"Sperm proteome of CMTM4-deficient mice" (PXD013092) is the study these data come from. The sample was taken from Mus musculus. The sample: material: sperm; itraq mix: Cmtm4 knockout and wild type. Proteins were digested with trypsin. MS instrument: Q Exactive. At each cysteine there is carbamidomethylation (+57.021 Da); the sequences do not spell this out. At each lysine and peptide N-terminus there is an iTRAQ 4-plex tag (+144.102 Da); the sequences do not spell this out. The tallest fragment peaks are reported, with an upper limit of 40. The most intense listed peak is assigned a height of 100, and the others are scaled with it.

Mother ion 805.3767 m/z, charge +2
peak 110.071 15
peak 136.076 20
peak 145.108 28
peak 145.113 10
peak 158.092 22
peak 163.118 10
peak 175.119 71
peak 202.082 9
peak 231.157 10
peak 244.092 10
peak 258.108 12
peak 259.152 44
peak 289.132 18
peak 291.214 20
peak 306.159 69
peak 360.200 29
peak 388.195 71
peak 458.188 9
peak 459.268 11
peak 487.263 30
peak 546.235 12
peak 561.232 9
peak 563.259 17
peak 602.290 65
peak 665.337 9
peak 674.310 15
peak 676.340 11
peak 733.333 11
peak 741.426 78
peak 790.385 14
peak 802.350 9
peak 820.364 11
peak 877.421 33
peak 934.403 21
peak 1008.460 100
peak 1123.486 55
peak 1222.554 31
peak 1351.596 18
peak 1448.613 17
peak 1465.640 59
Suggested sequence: NEVDMSNIQEMR - 99%
Formula: C61[13C]3H108N19[15N]O24S2
Explained intensity: 75%
Cleavages seen: 10 of 11
From protein: Dihydrolipoyllysine-residue succinyltransferase component of 2-oxoglutarate dehydrogenase complex, mitochondrial (Dlst, Q9D2G2)
Protein positions: 253-264
Termini: one end was not made by the enzyme
Residues the ladder does not order: Q9-E10
Ions assigned: y8 = 1008.460, y1 = 175.119, b2 = 388.195, y2 = 306.159, b4 = 602.290, y9 = 1123.486, b1 = 259.152, y7 = 877.421, y10 = 1222.554, b3 = 487.263, a2 = 360.200, whole tag = 145.108, y1-NH3 = 158.092, b7 = 934.403, y2-NH3 = 289.132, y11 = 1351.596, y4 = 563.259, y6 = 790.385, y4-NH3 = 546.235, int QE = 258.108, y5 = 676.340, b6 = 820.364, a3 = 459.268, b5 = 733.333, a1 = 231.157, b6-H2O = 802.350, int SN = 202.082